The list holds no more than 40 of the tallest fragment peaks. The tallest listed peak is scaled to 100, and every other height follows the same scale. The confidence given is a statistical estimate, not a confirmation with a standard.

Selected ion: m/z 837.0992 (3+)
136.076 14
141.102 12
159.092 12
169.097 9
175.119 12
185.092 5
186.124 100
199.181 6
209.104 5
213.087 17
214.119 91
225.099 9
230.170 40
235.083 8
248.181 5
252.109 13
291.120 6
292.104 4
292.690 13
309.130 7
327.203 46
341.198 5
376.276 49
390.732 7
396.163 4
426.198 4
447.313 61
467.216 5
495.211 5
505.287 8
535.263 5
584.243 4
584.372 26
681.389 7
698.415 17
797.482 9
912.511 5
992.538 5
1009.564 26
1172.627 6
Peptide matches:
1. NVIIWGNHSSTQYPDVNHAK(+229.16) [secure, 99%]
PTMs: a TMT 6/10/11-plex tag on K20; Molecular formula: C109[13C]4H170N31[15N]O33; Theoretical neutral mass: 2508.2713 Da; Bonds covered: 10 of 19; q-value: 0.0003; Source protein: Malate dehydrogenase, cytoplasmic (Mdh1, P14152); Species: Mus musculus; Stretches of unproven order: N1-V2, I4-Q12
Labelled peaks:
imm(Y)	136.076
imm(W)	159.092
PD-CO internal	185.092
a2	186.124
HA internal	209.104
PD internal	213.087
b2	214.119
HS internal	225.099
tag ion	230.170
NH internal	252.109
y3++	292.690
GNH internal	309.130
b3	327.203
y4-NH3++	341.198
y1	376.276
y5-NH3++	390.732
GNHS internal	396.163
PDVN internal	426.198
y2	447.313
WGNH internal	495.211
y7++	505.287
y3	584.372
y4-NH3	681.389
y4	698.415
y5	797.482
y6	912.511
y7-NH3	992.538
y7	1009.564
y8	1172.627

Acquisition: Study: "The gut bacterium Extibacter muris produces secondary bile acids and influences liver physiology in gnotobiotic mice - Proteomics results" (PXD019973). The sample was taken from Mus musculus. Sample details: material: liver. The proteins were cleaved with trypsin. The instrument was Q Exactive HF.